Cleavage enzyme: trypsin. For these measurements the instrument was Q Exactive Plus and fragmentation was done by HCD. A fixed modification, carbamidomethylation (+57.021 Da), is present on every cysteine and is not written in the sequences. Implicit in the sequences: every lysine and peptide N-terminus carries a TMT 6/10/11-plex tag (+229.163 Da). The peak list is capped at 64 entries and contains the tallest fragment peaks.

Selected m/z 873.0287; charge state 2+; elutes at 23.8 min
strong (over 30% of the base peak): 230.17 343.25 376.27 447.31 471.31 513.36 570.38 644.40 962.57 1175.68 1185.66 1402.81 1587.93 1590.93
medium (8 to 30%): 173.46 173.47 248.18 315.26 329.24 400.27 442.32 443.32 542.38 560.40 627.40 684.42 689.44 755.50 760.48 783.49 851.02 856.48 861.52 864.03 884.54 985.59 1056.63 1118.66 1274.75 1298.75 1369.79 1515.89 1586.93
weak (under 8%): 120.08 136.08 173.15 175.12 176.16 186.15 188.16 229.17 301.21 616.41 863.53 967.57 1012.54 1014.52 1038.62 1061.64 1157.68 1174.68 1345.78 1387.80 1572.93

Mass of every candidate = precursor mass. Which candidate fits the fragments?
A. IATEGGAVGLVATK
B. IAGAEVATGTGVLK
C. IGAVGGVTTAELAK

The answer is C, IGAVGGVTTAELAK. b and y ions that find a matching peak: 4 for A, 6 for B and 26 for C.

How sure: 99%
Fragment annotation: 376.27 = y(1), 447.31 = y(2), 560.40 = y(3), 689.44 = y(4), 760.48 = y(5), 861.52 = y(6), 962.57 = y(7), 1061.64 = y(8), 1118.66 = y(9), 1175.68 = y(10), 1274.75 = y(11), 1345.78 = y(12), 1402.81 = y(13), 343.25 = b(1), 400.27 = b(2), 471.31 = b(3), 570.38 = b(4), 627.40 = b(5), 684.42 = b(6), 783.49 = b(7), 884.54 = b(8), 985.59 = b(9), 1056.63 = b(10), 1185.66 = b(11), 1298.75 = b(12), 1369.79 = b(13), 542.38 = y(3)-H2O, 967.57 = b(9)-H2O, 1038.62 = b(10)-H2O, 315.26 = a(1), 443.32 = a(3), 755.50 = a(7), 864.03 = prec-H2O²⁺, 230.17 = cleaved tag